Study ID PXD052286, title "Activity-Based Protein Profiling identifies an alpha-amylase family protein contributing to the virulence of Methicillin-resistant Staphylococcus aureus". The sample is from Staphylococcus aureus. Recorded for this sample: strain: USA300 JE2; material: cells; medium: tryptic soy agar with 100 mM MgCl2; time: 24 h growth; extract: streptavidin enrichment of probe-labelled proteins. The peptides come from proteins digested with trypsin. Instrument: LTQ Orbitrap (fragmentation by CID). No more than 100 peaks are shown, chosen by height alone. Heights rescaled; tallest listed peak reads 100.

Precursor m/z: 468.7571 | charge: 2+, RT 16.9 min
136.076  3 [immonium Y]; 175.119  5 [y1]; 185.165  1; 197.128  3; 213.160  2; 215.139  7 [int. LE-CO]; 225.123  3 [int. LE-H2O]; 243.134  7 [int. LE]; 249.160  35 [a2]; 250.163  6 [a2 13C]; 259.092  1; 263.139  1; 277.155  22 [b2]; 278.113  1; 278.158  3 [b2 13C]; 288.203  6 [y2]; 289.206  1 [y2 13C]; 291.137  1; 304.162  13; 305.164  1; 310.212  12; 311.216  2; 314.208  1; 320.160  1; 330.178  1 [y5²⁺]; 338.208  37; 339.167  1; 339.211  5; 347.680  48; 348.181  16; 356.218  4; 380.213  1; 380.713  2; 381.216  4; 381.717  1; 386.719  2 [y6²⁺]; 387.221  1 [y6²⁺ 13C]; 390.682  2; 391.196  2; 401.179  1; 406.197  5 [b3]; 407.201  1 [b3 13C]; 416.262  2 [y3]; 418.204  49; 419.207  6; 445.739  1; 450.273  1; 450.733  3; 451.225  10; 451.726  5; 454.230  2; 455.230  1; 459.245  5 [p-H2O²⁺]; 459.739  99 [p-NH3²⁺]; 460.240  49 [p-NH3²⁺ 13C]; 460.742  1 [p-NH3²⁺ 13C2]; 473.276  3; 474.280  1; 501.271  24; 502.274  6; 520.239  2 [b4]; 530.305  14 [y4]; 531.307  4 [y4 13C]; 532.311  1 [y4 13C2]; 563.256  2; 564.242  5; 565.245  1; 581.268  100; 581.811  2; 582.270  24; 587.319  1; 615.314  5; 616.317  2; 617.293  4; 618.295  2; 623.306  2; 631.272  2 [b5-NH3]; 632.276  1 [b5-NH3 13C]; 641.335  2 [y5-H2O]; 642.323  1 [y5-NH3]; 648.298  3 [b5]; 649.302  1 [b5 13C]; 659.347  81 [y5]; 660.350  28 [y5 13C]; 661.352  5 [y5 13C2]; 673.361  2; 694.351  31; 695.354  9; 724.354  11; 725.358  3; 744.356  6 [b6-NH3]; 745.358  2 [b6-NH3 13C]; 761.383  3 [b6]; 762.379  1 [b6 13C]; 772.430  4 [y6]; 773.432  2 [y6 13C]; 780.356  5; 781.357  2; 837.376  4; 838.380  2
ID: YLENQIR with an M+1 precursor
Confidence: very likely, 85%
Could also be: other (long shot, 15%)
Mods: none
Order not shown by the fragments: none